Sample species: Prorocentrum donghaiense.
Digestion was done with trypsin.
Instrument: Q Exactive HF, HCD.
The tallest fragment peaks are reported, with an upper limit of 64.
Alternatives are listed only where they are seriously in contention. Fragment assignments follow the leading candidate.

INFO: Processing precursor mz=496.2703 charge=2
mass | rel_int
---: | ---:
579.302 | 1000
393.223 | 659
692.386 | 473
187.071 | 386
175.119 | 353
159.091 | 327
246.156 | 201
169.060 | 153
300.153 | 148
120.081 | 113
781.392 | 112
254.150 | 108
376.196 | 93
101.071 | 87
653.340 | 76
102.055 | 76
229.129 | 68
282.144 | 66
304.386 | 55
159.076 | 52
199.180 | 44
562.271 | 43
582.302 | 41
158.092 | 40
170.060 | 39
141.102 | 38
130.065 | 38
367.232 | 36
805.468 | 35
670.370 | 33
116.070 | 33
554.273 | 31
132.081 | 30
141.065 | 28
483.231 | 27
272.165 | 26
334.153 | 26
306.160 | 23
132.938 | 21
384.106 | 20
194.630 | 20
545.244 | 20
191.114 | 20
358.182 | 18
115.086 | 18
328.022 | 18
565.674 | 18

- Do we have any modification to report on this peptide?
  Negative.

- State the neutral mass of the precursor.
  990.526 Da, found by subtracting 1.00728 from the m/z and multiplying the difference by 2.

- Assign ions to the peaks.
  {"y1": 175.12, "y2": 246.16, "y3": 393.22, "y4": 579.30, "y5": 692.39, "y6": 805.47, "b2": 187.07, "b3": 300.15, "y1-NH3": 158.09, "y2-NH3": 229.13, "y3-NH3": 376.20, "y4-NH3": 562.27, "b2-H2O": 169.06, "b3-H2O": 282.14, "a1": 102.06, "a2": 159.08, "int. WF-CO": 306.16, "int. WF": 334.15, "Imm-F": 120.08, "Imm-W": 159.09}

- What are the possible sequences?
  1. EGLLWFAR, probability 99%

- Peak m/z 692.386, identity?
  m/z 692.386 = y5; the last 5 residues (LWFAR), charge 1+.